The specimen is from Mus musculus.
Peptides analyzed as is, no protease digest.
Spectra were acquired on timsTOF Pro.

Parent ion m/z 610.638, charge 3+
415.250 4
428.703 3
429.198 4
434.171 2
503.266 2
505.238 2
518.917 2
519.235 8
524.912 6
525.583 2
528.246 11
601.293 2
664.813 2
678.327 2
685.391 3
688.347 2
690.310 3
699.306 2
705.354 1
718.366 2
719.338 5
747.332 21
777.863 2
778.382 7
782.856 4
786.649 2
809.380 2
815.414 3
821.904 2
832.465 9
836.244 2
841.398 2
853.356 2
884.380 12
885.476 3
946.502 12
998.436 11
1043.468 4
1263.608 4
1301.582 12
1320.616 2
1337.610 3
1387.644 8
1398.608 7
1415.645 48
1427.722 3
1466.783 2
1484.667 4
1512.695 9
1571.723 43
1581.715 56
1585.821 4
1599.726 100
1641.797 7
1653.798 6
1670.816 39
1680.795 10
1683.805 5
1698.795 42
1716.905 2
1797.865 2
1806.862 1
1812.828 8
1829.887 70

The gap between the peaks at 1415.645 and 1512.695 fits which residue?
Between the peaks lies a gap of 97.050, matching proline (P), for which the residue mass is 97.053.

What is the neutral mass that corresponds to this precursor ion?
M = (m/z − 1.00728) × 3 = 1828.892 Da.

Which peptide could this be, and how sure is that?
* DEARFAGHNFRNPSVL: confident, 99%

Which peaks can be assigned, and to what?
ion	m/z
y4	415.250
y6	685.391
y7	832.465
y8	946.502
y14	1585.821
b6	690.310
b7	747.332
b9	998.436
b12	1415.645
b13	1512.695
b14	1599.726
b15	1698.795
b12-NH3	1398.608
b14-H2O	1581.715
b15-H2O	1680.795
a7	719.338
a12	1387.644
a14	1571.723
parent	1829.887

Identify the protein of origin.
Gamma-enolase (Eno2, P17183), residues 419 to 434.